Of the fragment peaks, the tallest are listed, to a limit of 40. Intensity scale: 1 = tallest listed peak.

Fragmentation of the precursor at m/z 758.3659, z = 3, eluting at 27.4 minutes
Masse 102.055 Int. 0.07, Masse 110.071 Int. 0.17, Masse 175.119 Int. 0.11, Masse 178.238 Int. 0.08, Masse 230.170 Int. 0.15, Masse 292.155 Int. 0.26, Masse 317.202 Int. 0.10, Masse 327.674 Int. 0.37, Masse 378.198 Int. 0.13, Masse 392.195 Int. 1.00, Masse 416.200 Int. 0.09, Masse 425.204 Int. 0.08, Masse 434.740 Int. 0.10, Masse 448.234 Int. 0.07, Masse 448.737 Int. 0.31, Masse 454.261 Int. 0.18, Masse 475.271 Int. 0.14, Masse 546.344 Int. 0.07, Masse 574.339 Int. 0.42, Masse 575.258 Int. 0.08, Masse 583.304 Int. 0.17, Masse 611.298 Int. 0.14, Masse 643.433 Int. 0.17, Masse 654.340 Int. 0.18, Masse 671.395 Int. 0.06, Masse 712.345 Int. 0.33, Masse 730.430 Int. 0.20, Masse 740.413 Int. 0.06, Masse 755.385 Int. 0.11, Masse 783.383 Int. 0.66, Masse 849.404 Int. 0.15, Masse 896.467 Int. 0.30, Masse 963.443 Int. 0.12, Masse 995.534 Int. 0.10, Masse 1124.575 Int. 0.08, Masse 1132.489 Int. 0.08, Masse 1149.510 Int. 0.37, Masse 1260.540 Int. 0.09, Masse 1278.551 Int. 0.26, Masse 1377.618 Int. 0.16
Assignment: [+229.1629]-SHEAEIVEGENHTYC[+57.0215]IR
How sure: 99%
Other candidates: -
Formula: C93[13C]4H150N27[15N]O33S
Calculated mass: 2272.0745 Da
Intensity explained: 81%
Bond coverage: 14 of 16
Marked peaks:
102.06 imm(E)
110.07 imm(H)
175.12 y1
230.17 tag ion
292.16 b3++
317.20 b1
327.67 b4++
392.20 b5++
416.20 y6-H2O++
425.20 y6++
448.23 y3
448.74 b6++
454.26 b2
575.26 y9++
583.30 b3
611.30 y4
654.34 b4
712.35 y5
755.39 a5
783.38 b5
849.40 y6
896.47 b6
963.44 y7
995.53 b7
1124.58 b8
1132.49 y9-NH3
1149.51 y9
1260.54 y10-H2O
1278.55 y10
1377.62 y11

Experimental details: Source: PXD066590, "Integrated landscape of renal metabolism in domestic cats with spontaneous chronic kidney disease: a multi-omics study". The analysed material came from Felis catus. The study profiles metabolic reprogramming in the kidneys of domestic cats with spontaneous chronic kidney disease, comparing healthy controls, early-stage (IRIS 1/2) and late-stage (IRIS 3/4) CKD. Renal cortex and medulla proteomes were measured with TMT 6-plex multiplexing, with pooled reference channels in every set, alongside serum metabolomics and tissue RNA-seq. Digestion: trypsin. Instrument = Orbitrap Fusion Lumos.